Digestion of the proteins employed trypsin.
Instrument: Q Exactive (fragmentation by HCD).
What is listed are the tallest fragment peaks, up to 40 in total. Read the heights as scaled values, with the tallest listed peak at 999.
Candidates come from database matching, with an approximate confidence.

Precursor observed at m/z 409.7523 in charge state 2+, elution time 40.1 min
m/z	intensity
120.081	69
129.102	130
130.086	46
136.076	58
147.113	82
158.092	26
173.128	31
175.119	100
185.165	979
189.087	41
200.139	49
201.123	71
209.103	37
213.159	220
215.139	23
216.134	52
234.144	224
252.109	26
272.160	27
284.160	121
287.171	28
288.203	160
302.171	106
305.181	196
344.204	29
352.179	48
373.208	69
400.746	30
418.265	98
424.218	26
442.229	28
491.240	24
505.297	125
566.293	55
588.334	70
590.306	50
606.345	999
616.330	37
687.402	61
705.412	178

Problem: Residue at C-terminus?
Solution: K, lysine.

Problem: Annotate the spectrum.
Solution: y1 (147.11); y2 (234.14); y3 (305.18); y4 (418.27); y5 (505.30); y6 (606.35); y7 (705.41); b2 (213.16); y1-H2O (129.10); y1-NH3 (130.09); y2-H2O (216.13); y3-H2O (287.17); y4-NH3++ (201.12); y6-H2O (588.33); y7-H2O (687.40); y7-H2O++ (344.20); a2 (185.17); precursor-H2O++ (400.75); int TS (189.09); int SLA (272.16); int TSL-H2O (284.16); int TSL (302.17); int TSLA (373.21)

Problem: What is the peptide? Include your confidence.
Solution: LVTSLASK
Est. probability: 0.99

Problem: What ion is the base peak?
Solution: You are looking at y6 at m/z 606.345, which corresponds to the last 6 residues (TSLASK), charge 1+.

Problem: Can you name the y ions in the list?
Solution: y1, y2, y3, y4, y5, y6 and y7.

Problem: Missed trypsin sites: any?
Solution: No site was missed.

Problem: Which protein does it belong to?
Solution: Exportin-2 (CSE1L, P55060), residues 433 to 440.